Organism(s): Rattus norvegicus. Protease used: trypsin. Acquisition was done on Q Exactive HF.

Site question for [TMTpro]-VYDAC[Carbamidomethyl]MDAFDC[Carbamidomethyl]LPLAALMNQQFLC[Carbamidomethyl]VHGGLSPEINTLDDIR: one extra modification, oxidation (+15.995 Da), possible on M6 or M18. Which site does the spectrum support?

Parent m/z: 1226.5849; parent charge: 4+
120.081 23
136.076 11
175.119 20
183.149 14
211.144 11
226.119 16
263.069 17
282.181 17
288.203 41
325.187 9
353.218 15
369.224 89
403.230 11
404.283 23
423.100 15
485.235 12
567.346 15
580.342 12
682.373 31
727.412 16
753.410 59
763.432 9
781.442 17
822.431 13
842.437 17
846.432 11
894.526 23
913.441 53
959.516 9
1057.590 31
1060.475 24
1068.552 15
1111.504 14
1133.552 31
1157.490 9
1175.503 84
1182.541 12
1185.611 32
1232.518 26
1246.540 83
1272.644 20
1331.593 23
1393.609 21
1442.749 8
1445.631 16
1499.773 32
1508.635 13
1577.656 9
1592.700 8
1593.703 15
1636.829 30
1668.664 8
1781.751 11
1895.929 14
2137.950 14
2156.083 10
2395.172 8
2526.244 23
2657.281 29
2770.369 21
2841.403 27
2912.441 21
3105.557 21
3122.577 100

The residue carrying it is M6: [TMTpro]-VYDAC[Carbamidomethyl]M[Oxidation]DAFDC[Carbamidomethyl]LPLAALMNQQFLC[Carbamidomethyl]VHGGLSPEINTLDDIR. Modification at M6 explains b7 at 1175.503, b8 at 1246.540 and y28 at 3122.577; modification at M18 does not.

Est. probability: 99%
Peak labels: 120.081 [immonium F]; 136.076 [immonium Y]; 175.119 [y1]; 183.149 [LP-CO internal]; 211.144 [LP internal]; 263.069 [M[Oxidation]D internal]; 282.181 [PLA internal]; 288.203 [y2]; 353.218 [PLAA internal]; 403.230 [y3]; 404.283 [b1]; 423.100 [C[Carbamidomethyl]M[Oxidation]D internal]; 567.346 [b2]; 682.373 [b3]; 753.410 [b4]; 846.432 [y7]; 913.441 [b5]; 959.516 [y8]; 1060.475 [b6]; 1111.504 [b7-CH4SO]; 1157.490 [b7-H2O]; 1175.503 [b7]; 1182.541 [b8-CH4SO]; 1185.611 [y10]; 1246.540 [b8]; 1272.644 [y11]; 1393.609 [b9]; 1442.749 [y13]; 1499.773 [y14]; 1508.635 [b10]; 1636.829 [y15]; 1668.664 [b11]; 1781.751 [b12]; 1895.929 [y17]; 2156.083 [y19]; 2395.172 [y21-NH3]; 2526.244 [y22]; 2657.281 [y23]; 2770.369 [y24]; 2841.403 [y25]; 2912.441 [y26]; 3105.557 [y28-NH3]; 3122.577 [y28]